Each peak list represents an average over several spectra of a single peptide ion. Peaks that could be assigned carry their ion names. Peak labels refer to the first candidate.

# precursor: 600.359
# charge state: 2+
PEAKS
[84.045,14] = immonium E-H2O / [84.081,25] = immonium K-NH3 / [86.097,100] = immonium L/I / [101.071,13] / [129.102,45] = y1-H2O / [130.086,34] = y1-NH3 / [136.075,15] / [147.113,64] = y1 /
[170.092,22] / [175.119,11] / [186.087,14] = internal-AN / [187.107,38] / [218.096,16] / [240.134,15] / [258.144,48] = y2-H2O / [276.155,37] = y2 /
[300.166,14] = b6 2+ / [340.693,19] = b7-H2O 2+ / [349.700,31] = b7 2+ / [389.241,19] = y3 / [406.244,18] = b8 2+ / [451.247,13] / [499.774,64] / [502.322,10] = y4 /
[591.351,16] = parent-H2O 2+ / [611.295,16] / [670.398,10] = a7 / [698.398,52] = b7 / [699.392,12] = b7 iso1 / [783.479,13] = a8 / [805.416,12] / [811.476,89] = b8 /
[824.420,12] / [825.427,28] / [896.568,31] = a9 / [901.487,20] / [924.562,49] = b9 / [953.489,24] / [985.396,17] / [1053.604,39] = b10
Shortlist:
1. RGVANTVLIEK, 90%
Mods: none; Calculated monoisotopic mass: 1198.7034 Da; Explained intensity: 71%; Bond coverage: 5 of 10

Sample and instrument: The material is from Escherichia coli. Peptides were fragmented with HCD.